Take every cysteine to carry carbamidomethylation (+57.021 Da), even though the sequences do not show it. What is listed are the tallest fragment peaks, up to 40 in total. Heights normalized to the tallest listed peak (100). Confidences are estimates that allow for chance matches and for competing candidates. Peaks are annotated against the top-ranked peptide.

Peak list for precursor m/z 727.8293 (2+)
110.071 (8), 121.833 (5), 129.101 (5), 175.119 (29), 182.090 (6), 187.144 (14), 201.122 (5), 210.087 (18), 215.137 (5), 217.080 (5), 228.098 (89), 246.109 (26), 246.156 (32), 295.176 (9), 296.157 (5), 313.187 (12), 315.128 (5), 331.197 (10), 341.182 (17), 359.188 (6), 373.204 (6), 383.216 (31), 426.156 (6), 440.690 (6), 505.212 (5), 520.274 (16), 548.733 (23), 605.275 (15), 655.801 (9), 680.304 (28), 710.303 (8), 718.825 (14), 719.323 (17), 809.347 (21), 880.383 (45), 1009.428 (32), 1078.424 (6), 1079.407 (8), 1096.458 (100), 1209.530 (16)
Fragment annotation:
175.119	y1 +R
246.156	y2 +A
383.216	y3 +H
520.274	y4 +H
680.304	y5 +C
809.347	y6 +E
880.383	y7 +A
1009.428	y8 +E
505.212	y8^2
1096.458	y9 +S
548.733	y9^2
605.275	y10^2 +I
655.801	y11^2 +T
246.109	b3 +GST
359.188	b4 +I
228.098	b3-18
341.182	b4-18
331.197	a4
718.825	p-18^2
187.144	internal TI-28
201.122	internal IS
215.137	internal TI
217.080	internal SE
110.071	H immonium
719.323	p-18^2 M+1
Assignment: GSTISEAECHHAR (very strong)
Modified residues: only the fixed ones | Matched intensity: 83% | Bonds covered: 11 of 12 | Source protein: PHD finger protein 24 (Phf24, Q80TL4) | Protein's organism: Mus musculus | Measured neutral mass: 1453.644 Da | Order not shown by the fragments: G1-S2

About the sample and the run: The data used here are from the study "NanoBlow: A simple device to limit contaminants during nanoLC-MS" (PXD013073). Organism of origin: Mus musculus. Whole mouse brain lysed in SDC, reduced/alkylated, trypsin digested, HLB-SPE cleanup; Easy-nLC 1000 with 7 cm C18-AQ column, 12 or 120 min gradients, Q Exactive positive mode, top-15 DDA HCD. Conditions of this sample: material: brain tryptic digest; dose: 500 ng peptide injected. Proteolysis: trypsin. Instrument and fragmentation method: Q Exactive, HCD.